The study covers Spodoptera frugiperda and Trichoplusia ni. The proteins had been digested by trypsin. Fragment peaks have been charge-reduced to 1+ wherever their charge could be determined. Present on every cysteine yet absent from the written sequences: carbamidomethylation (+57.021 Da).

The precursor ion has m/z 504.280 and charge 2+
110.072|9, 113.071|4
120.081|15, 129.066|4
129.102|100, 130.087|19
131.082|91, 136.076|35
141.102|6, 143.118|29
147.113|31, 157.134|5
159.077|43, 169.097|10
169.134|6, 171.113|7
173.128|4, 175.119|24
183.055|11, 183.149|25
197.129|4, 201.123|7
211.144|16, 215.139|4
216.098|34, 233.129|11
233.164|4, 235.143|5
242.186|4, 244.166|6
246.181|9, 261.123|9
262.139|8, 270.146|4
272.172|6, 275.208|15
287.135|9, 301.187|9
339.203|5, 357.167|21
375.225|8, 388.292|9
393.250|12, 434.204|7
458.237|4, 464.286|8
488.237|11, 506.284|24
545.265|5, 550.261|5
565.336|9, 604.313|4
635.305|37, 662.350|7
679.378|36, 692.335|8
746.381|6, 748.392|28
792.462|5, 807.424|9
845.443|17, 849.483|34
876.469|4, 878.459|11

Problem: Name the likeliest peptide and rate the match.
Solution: SAGINTAFVK
Match confidence: 99%
Competing matches: none close

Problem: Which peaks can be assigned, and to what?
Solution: Imm-F = 120.081; y1-H2O = 129.102; y1-NH3 = 130.087; a2 = 131.082; y1 = 147.113; b2 = 159.077; b3 = 216.098; y2 = 246.181; int(NTA) = 287.135; y3 = 393.250; int(NTAF) = 434.204; y4 = 464.286; y5 = 565.336; y6-NH3 = 662.350; y6 = 679.378; y7 = 792.462; y8 = 849.483

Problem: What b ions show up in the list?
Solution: b2 and b3.

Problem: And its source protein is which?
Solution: SFRICE_003980 (SFRICE_003980, A0A2H1WCU2, Spodoptera frugiperda), residues 137 to 146 (other genes whose proteins hold it: 1).

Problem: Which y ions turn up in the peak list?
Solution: y1, y2, y3, y4, y5, y6, y7 and y8.